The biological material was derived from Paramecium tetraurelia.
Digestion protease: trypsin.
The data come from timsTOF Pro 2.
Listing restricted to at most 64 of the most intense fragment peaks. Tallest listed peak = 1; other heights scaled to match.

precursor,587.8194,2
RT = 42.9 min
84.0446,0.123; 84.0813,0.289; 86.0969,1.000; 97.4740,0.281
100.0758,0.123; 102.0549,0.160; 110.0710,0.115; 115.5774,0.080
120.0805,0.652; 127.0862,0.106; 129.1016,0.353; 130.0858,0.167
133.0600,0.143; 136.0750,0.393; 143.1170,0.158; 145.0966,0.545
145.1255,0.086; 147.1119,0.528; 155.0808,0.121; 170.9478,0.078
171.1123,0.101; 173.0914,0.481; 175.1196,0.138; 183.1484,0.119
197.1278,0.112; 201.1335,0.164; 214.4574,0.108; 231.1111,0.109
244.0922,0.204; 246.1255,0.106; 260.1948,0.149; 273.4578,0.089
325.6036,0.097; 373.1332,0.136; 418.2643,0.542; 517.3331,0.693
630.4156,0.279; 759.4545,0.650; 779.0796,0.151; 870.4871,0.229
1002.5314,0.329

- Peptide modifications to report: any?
  No, none.

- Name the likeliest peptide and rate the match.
  1) ATDQEIVSALK (99%)

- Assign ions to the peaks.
  imm(E-H2O) 84.0446, imm(K-NH3) 84.0813, imm(L/I) 86.0969, imm(E) 102.0549, y1-H2O 129.1016, y1-NH3 130.0858, a2 145.0966, y1 147.1119, b2-H2O 155.0808, b2 173.0914, int(DQ) 244.0922, y2 260.1948, int(DQE) 373.1332, y4 418.2643, y5 517.3331, y6 630.4156, y7 759.4545, y8-NH3 870.4871, y9 1002.5314

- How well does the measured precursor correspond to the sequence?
  Compared with the calculated m/z (587.8193), the error amounts to +0.1 ppm.

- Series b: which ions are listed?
  b2.

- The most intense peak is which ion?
  m/z 86.0969, ion imm(L/I), the immonium ion of leucine or isoleucine.